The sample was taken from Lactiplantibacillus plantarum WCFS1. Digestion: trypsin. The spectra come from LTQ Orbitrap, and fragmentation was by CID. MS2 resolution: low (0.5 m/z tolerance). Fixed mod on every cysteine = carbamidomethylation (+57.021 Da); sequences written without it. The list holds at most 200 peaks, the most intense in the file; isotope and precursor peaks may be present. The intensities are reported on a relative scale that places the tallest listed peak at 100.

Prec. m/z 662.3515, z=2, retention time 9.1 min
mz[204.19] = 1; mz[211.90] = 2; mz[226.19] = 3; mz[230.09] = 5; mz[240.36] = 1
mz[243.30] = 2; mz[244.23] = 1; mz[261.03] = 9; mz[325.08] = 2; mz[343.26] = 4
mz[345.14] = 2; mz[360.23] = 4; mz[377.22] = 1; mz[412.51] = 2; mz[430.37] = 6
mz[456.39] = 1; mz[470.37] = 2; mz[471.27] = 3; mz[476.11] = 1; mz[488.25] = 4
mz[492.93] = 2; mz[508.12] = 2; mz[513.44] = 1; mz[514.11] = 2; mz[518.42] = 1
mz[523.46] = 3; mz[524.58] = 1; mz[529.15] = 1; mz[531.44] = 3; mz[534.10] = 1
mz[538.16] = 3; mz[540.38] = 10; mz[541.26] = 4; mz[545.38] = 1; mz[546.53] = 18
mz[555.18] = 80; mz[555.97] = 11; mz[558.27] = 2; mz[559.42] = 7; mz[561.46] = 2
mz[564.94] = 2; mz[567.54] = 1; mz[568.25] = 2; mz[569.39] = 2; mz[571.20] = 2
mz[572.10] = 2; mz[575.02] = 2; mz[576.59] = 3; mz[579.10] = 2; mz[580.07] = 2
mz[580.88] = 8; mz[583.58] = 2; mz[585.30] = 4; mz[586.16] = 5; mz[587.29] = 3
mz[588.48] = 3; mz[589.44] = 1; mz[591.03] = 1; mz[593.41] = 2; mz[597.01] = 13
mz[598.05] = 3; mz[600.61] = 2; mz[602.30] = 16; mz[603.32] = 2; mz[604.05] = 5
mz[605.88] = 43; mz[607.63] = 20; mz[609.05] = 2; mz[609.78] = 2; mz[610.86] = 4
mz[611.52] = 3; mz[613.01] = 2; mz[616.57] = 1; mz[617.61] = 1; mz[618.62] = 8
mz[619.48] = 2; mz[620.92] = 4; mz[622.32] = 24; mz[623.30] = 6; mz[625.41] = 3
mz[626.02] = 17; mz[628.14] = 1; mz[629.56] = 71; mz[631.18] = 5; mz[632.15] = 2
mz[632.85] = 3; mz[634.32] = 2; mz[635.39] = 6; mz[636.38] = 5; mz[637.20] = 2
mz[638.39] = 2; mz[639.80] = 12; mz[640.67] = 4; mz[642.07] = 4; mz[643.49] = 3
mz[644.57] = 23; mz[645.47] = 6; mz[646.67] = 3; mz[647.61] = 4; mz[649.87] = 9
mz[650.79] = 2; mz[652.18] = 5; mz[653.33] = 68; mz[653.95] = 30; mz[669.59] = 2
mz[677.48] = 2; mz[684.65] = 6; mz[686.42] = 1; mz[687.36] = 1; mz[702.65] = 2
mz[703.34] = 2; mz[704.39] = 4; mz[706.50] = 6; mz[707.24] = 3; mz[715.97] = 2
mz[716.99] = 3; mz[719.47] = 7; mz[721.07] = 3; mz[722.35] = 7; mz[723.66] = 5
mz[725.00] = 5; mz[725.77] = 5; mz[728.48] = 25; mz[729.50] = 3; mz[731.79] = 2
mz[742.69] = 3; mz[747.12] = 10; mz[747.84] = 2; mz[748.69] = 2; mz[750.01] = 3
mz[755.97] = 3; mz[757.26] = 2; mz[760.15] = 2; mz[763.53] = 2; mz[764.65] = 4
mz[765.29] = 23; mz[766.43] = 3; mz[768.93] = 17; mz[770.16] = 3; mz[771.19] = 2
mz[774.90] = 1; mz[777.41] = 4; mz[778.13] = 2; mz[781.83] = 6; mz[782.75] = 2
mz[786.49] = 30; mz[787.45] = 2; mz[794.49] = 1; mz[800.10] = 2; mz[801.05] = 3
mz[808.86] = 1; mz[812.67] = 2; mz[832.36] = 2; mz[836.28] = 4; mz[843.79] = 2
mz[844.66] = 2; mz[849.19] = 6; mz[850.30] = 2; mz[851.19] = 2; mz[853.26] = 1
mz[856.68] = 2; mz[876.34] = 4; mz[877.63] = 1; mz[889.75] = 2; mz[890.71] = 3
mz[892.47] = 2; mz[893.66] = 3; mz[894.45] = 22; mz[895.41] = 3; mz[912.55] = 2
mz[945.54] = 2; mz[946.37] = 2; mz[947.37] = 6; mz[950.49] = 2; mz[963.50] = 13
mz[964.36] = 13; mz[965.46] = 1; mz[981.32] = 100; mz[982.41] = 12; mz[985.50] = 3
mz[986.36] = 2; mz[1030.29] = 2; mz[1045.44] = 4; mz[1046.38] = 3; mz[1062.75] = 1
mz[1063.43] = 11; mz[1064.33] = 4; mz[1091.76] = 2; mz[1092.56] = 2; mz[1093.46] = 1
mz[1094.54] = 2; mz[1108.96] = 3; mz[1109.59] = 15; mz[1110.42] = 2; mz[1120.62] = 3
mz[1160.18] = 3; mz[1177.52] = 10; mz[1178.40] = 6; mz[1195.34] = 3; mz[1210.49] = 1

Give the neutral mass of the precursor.
1322.688 Da, found by subtracting 1.00728 from the m/z and multiplying the difference by 2.

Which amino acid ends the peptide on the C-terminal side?
Lysine, symbol K.

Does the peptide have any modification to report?
Modifications to report: none.

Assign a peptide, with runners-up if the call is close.
ITKSEYNQVNK
Estimated confidence: 99%

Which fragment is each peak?
y2 = 261.03; b3-H2O = 325.08; y3 = 360.23; y4 = 488.25; y9++ = 555.18; y5 = 602.30; y5 iso1 = 603.32; y10++ = 605.88; p-H2O++ = 653.33; b6 = 722.35; y6 = 765.29; y6 iso1 = 766.43; b7 = 836.28; y7-H2O = 876.34; y7 = 894.45; y7 iso1 = 895.41; b8-NH3 = 947.37; y8 = 981.32; y8 iso1 = 982.41; b9-H2O = 1045.44; b9 = 1063.43; b9 iso1 = 1064.33; y9 = 1109.59; y9 iso1 = 1110.42; b10 = 1177.52; b10 iso1 = 1178.40